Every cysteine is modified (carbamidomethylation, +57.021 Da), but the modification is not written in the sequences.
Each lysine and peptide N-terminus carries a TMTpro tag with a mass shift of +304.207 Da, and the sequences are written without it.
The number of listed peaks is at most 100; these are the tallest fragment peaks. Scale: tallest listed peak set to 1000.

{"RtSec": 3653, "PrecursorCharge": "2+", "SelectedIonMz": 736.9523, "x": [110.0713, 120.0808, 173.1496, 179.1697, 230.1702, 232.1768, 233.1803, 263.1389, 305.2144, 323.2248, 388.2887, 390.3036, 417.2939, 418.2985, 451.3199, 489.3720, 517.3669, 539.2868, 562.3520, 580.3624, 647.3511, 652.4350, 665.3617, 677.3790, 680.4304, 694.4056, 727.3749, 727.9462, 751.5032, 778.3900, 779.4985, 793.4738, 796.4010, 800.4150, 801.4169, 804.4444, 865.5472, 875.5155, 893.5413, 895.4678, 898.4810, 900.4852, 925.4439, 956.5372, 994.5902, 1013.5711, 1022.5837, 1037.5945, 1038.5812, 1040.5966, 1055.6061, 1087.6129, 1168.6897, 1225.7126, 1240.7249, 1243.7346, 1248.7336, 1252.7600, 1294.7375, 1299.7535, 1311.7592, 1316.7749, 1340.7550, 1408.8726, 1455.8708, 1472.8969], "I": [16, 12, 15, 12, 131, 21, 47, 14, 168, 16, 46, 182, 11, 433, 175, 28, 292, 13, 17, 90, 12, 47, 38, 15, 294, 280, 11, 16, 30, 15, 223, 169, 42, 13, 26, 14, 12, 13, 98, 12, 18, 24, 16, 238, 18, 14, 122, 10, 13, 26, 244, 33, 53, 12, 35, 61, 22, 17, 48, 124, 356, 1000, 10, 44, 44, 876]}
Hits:
* IVYVNEK, 0.99
Modified residues: only the fixed ones
Chemical formula: C56[13C]14H115N11[15N]4O18
Monoisotopic mass: 1471.8896 Da
Precursor error: +0.3 ppm
Bond coverage: 6 of 6
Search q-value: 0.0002
Protein match: Carboxypeptidase E (Cpe, P15087)
Protein positions: 197-203
Species: Rattus norvegicus
Precursor neutral mass: 1471.890 Da
Order taken from the database: none
Interpreted peaks: precursor 1472.8969, b1 418.2985, b3 680.4304, b2 517.3669, y3 694.4056, y6 1055.6061, y5 956.5372, b4 779.4985, a1 390.3036, y1 451.3199, y4 793.4738, cleaved tag 305.2144, b6 1022.5837, b5 893.5413, y2 580.3624, a3 652.4350, a4 751.5032, a2 489.3720, a6 994.5902, y2-H2O 562.3520, precursor-H2O++ 727.9462, y3-NH3 677.3790, int VY 263.1389, y6-NH3 1038.5812, a5 865.5472, y6-H2O 1037.5945

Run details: The sample was obtained from Rattus norvegicus. Conditions of this sample: material: hippocampus; time: young adult (8 weeks old at start); tmt mix: ethanol gavage and water gavage rats; fraction: 11. Protease for the digest: trypsin. The measurements were made on Q Exactive HF.